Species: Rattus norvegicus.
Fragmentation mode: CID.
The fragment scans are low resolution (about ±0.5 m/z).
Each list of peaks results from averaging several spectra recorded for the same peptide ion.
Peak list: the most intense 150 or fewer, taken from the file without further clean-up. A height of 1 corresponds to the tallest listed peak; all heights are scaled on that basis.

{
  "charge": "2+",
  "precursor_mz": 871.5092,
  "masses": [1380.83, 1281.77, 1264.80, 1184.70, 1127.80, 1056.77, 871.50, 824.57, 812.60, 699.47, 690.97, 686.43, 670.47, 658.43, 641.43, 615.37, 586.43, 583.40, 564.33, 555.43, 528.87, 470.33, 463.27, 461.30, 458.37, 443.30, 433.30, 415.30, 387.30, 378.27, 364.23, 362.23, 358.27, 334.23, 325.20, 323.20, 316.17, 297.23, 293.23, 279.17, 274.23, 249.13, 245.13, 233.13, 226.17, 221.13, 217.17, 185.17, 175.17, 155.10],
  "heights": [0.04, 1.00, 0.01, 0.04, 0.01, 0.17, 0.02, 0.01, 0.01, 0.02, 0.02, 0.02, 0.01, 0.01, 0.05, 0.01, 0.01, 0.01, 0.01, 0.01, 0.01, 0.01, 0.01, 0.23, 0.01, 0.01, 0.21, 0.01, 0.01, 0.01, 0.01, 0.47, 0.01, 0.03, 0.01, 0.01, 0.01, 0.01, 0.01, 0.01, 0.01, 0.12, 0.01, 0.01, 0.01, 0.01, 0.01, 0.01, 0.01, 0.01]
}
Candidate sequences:
1) Q[Gln->pyro-Glu]HLVPGAPFLLQALVR | confident
Mods: cyclisation to pyroglutamate on Q1
Theoretical neutral mass: 1741.0039 Da
Share of listed intensity explained: 92%
Backbone bonds with an ion: 9 of 15
Source protein: Complement C4 (C4, P08649)
Protein positions: 374-389
Residues the ladder does not order: Q1-H2, G6-A7, P8-F9, A13-V15
What each peak is: 175.17 y1, 249.13 b2, 334.23 a3, 362.23 b3, 433.30 a4, 458.37 y4, 461.30 b4, 586.43 y5, 641.43 y12++, 686.43 b7, 812.60 y7, 1056.77 y9, 1184.70 y11, 1281.77 y12, 1380.83 y13